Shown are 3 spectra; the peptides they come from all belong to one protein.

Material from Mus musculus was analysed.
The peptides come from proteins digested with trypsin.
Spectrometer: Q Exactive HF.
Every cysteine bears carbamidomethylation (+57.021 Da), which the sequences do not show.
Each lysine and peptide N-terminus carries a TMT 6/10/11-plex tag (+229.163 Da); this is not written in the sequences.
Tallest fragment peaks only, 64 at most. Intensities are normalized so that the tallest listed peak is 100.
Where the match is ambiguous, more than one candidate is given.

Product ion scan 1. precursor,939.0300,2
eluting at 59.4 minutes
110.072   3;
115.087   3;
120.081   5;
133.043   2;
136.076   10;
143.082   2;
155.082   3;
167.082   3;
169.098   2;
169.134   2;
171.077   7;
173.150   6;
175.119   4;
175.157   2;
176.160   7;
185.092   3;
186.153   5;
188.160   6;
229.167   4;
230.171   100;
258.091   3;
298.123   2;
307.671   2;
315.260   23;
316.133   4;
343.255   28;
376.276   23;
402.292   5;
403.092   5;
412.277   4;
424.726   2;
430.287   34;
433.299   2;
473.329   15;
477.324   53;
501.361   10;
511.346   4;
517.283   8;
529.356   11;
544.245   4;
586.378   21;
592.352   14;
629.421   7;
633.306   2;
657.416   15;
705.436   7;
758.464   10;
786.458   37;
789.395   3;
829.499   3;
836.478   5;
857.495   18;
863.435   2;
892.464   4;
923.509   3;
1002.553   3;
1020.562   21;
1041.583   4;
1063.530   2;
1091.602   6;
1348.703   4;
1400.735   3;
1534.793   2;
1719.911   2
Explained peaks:
* 376.276 = y1
* 477.324 = y2
* 592.352 = y3
* 705.436 = y4
* 836.478 = y5
* 923.509 = y6
* 1020.562 = y7
* 1091.602 = y8
* 1348.703 = y11
* 1534.793 = y13
* 343.255 = b1
* 430.287 = b2
* 529.356 = b3
* 586.378 = b4
* 657.416 = b5
* 786.458 = b6
* 857.495 = b7
* 1041.583 = b9
* 1400.735 = b12
* 1002.553 = y7-18
* 412.277 = b2-18
* 511.346 = b3-18
* 315.260 = a1
* 402.292 = a2
* 501.361 = a3
* 629.421 = a5
* 758.464 = a6
* 829.499 = a7
* 167.082 = int PS-18
* 169.098 = int AP
* 185.092 = int PS
* 298.123 = int PSM-18
* 316.133 = int PSM
* 544.245 = int PSMID
* 230.171 = intact tag
Suggested sequence: ISVGAEAPSMIDTK (confidence 99%)

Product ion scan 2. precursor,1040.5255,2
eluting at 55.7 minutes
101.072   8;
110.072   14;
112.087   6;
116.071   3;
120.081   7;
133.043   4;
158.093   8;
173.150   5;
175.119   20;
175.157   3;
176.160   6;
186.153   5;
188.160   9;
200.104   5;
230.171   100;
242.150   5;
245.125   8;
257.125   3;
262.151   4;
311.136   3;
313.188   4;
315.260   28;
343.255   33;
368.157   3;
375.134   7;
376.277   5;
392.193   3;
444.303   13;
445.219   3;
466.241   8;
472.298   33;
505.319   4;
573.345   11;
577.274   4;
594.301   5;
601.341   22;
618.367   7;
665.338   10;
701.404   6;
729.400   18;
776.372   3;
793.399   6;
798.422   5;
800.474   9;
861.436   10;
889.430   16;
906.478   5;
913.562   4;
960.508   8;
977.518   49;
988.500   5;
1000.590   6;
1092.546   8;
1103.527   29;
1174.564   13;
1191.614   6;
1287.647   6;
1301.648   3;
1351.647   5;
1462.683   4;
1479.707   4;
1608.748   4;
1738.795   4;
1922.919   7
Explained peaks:
* 175.119 = y1
* 262.151 = y2
* 466.241 = y4
* 594.301 = y5
* 665.338 = y6
* 793.399 = y7
* 906.478 = y8
* 977.518 = y9
* 1092.546 = y10
* 1191.614 = y11
* 1351.647 = y12
* 1479.707 = y13
* 1608.748 = y14
* 343.255 = b1
* 472.298 = b2
* 601.341 = b3
* 729.400 = b4
* 889.430 = b5
* 988.500 = b6
* 1103.527 = b7
* 1174.564 = b8
* 1287.647 = b9
* 158.093 = y1-17
* 245.125 = y2-17
* 392.193 = y3-17
* 577.274 = y5-17
* 776.372 = y7-17
* 1462.683 = y13-17
* 315.260 = a1
* 444.303 = a2
* 573.345 = a3
* 701.404 = a4
* 861.436 = a5
* 960.508 = a6
* 200.104 = int QA
* 242.150 = int LQ
* 257.125 = int AQG
* 313.188 = int ALQ
* 375.134 = int CVD
* 101.072 = imm. Q
* 112.087 = imm. R-17
* 120.081 = imm. F
* 133.043 = imm. C(cam)
* 230.171 = intact tag
Suggested sequence: LEEQCVDALQAQGFSR (confidence 99%)

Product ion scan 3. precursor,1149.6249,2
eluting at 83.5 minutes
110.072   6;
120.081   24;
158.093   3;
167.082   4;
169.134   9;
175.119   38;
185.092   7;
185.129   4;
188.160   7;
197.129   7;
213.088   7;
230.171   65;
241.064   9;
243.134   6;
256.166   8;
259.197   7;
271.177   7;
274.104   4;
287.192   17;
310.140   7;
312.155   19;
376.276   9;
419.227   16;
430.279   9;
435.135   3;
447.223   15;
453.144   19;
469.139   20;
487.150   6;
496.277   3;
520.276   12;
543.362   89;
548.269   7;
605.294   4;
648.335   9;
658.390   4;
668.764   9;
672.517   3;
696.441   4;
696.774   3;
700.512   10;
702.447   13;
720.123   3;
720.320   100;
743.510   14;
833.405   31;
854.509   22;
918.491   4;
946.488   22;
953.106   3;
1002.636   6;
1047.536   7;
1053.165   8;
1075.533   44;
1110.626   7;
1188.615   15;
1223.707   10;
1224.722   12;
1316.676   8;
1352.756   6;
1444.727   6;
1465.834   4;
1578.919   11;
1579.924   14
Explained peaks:
* 175.119 = y1
* 430.279 = y4
* 543.362 = y5
* 658.390 = y6
* 854.509 = y8
* 1110.626 = y10
* 1223.707 = y11
* 1352.756 = y12
* 1465.834 = y13
* 1578.919 = y14
* 287.192 = b1
* 447.223 = b2
* 548.269 = b3
* 605.294 = b4
* 720.320 = b5
* 833.405 = b6
* 946.488 = b7
* 1075.533 = b8
* 1188.615 = b9
* 1316.676 = b10
* 1444.727 = b11
* 158.093 = y1-17
* 271.177 = y2-17
* 259.197 = a1
* 419.227 = a2
* 520.276 = a3
* 918.491 = a7
* 1047.536 = a8
* 169.134 = int PV-28
* 185.129 = int LA
* 197.129 = int PV
* 243.134 = int LE
* 256.166 = int LAA
* 274.104 = int TGD
* 312.155 = int PVD
* 496.277 = int PVDLA
* 230.171 = intact tag
* 1579.924 = y14 M+1
Suggested sequence: GCTGDLLEIQQPVDLAALR (confidence 99%)

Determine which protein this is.
5-oxoprolinase (Oplah, Q8K010).

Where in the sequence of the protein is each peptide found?
GCTGDLLEIQQPVDLAALR (155-173), LEEQCVDALQAQGFSR (554-569), ISVGAEAPSMIDTK (719-732).

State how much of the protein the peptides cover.
49 out of 1288 residues (4%).